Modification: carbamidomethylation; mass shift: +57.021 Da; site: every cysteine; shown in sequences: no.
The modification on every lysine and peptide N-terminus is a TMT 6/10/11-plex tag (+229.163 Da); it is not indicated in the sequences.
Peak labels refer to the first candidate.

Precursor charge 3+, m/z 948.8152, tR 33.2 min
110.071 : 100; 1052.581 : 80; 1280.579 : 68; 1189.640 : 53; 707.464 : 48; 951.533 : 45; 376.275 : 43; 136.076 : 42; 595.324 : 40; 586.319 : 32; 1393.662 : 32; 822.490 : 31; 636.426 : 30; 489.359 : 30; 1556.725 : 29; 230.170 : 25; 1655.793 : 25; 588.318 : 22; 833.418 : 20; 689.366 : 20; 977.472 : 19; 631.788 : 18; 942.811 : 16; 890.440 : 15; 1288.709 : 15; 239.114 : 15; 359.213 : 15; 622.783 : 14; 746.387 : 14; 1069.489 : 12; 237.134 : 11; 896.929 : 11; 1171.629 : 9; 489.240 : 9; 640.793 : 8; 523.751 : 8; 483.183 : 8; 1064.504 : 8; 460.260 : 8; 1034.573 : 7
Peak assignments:
m/z 376.275: y(1)
m/z 489.359: y(2)
m/z 636.426: y(3)
m/z 707.464: y(4)
m/z 822.490: y(5)
m/z 951.533: y(6)
m/z 1052.581: y(7)
m/z 1189.640: y(8)
m/z 595.324: y(8)++
m/z 1288.709: y(9)
m/z 359.213: b(1)
m/z 460.260: b(2)
m/z 588.318: b(3)
m/z 689.366: b(4)
m/z 746.387: b(5)
m/z 833.418: b(6)
m/z 890.440: b(7)
m/z 977.472: b(8)
m/z 1064.504: b(9)
m/z 1280.579: b(11)
m/z 1393.662: b(12)
m/z 1556.725: b(13)
m/z 1655.793: b(14)
m/z 896.929: b(15)++
m/z 1069.489: b(18)++
m/z 1034.573: y(7)-H2O
m/z 1171.629: y(8)-H2O
m/z 586.319: y(8)-H2O++
m/z 942.811: parent-H2O+++
m/z 237.134: internal VH
m/z 239.114: internal HT
m/z 483.183: internal HTED
m/z 110.071: H immonium
m/z 136.076: Y immonium
m/z 230.170: cleaved tag
Peptide: ETQTGSGSSTDLYVHTEDAFLK
Reliability: high
Mods: only the fixed ones | Molecular formula: C118[13C]8H196N28[15N]2O44 | Theoretical neutral mass: 2843.4231 Da | Precursor error: +0.2 ppm | Intensity explained: 95% | Cleavages seen: 20 of 21 | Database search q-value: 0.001 | Precursor neutral mass: 2843.424 Da | Residues the ladder does not order: T10-D11

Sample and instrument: Species sampled: Chryseobacterium sp. P567. Sample conditions: strain: WX1; material: cells; time: 24 h; medium: doxycycline degradation medium. enzyme=trypsin. Instrument and fragmentation method: Orbitrap Exploris 480, HCD.